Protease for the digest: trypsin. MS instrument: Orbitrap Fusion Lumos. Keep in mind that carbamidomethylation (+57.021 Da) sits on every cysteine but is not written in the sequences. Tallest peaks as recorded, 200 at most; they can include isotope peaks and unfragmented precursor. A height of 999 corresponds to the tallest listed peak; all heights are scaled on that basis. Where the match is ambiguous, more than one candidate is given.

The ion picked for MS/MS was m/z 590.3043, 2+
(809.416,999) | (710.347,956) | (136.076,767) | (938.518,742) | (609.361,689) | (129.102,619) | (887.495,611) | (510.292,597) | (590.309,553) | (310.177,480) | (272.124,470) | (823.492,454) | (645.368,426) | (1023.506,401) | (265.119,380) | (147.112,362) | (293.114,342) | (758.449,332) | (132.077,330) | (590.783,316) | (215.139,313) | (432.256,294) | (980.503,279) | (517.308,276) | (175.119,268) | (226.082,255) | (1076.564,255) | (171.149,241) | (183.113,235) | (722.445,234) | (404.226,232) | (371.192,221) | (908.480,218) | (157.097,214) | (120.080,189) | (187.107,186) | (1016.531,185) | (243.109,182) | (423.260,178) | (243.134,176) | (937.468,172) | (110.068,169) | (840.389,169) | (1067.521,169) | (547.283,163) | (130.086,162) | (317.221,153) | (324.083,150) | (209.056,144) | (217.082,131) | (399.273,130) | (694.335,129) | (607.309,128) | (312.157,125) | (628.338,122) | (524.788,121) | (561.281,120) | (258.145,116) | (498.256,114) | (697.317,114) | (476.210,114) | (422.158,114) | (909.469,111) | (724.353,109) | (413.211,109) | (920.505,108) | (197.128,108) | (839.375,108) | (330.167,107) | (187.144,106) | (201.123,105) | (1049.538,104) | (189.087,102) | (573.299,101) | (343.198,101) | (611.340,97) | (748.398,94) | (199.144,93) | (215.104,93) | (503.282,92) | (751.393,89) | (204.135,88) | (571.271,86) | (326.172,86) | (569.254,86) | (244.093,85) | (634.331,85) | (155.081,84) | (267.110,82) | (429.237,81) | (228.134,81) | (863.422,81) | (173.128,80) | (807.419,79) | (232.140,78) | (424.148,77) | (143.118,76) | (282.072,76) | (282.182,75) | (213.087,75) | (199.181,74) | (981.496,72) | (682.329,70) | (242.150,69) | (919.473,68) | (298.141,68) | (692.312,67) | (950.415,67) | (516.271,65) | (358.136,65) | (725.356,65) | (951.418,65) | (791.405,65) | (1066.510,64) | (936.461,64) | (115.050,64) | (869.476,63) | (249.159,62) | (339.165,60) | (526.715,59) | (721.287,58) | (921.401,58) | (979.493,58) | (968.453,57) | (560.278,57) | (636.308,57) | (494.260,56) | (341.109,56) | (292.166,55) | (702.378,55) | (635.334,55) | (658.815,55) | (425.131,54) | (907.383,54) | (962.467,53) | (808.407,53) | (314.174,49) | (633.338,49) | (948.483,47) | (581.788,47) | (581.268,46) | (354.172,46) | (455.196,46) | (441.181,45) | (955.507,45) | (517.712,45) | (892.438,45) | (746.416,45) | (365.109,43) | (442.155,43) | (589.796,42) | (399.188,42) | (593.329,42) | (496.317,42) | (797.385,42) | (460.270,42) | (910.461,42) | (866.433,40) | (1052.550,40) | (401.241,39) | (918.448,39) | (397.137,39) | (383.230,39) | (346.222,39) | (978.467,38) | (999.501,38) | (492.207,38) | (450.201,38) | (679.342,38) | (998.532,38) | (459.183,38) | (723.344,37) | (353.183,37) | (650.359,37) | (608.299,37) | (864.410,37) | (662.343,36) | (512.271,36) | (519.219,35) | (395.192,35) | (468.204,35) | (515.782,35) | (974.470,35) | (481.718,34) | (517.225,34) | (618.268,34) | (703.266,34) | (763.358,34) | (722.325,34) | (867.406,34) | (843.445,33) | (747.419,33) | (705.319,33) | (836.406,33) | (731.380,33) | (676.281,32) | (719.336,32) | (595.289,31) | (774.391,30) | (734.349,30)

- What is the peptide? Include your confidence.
  GVDVVYDTVGR
Estimated probability: 99%

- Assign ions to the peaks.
    129.102 a2
  136.076 imm Y
  157.097 b2
  175.119 y1
  232.140 y2
  258.145 int(TVG)
  272.124 b3
  343.198 a4
  353.183 b4-H2O
  371.192 b4
  432.256 y4
  547.283 y5
  581.788 precursor-NH3²⁺
  710.347 y6
  791.405 y7-H2O
  809.416 y7
  908.480 y8
  1023.506 y9
Probably mixed in: NQDTIVSLYK/2 at m/z 590.81, with y1 147.112, b2 243.109, y2 310.177, b3 358.136, y3 423.260, b4 459.183, y4 510.292, y5 609.361, y6 722.445, y7 823.492, y8 938.518